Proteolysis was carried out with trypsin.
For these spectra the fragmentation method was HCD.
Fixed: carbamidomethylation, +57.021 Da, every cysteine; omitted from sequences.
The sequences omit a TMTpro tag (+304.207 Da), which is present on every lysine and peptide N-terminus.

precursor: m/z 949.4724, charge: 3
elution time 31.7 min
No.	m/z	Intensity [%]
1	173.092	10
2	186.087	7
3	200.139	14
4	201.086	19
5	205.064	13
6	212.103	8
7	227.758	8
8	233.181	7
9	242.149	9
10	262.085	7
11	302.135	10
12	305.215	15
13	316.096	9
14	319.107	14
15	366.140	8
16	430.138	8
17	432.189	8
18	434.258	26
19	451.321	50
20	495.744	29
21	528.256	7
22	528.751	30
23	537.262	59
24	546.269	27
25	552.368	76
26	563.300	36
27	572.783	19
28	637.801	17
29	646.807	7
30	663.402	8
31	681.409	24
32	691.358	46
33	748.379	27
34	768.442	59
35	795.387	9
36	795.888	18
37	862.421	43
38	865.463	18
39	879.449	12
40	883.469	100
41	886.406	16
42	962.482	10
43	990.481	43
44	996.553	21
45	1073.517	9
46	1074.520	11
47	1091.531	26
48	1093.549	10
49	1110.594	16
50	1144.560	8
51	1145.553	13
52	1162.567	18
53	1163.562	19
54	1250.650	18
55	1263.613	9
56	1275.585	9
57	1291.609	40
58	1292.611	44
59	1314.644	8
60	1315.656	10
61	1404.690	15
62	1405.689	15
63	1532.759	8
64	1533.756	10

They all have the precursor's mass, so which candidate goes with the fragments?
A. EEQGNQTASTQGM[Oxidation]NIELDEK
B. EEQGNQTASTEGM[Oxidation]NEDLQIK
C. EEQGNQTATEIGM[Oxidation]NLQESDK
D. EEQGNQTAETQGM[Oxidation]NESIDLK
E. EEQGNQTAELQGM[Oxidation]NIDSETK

Best fit: E

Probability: 99%
Assigned peaks: 451.321 y1; 552.368 y2; 681.409 y3; 768.442 y4; 883.469 y5; 996.553 y6; 1110.594 y7; 1314.644 y9; 434.258 b1; 563.300 b2; 691.358 b3; 748.379 b4; 862.421 b5; 990.481 b6; 1091.531 b7; 1162.567 b8; 1291.609 b9; 1404.690 b10; 1532.759 b11; 663.402 y3-18; 865.463 y5-18; 1250.650 y9-64; 1073.517 b7-18; 1144.560 b8-18; 962.482 a6; 1263.613 a9; 173.092 TA internal; 186.087 QG internal; 201.086 AE internal; 205.064 GM[Oxidation] internal; 242.149 LQ internal; 262.085 M[Oxidation]N internal; 302.135 TAE internal; 319.107 GM[Oxidation]N internal; 432.189 GM[Oxidation]NI internal; 305.215 intact tag; 1074.520 b7-18 isotope; 1163.562 b8 isotope; 1292.611 b9 isotope; 1315.656 y9 isotope; 1405.689 b10 isotope; 1533.756 b11 isotope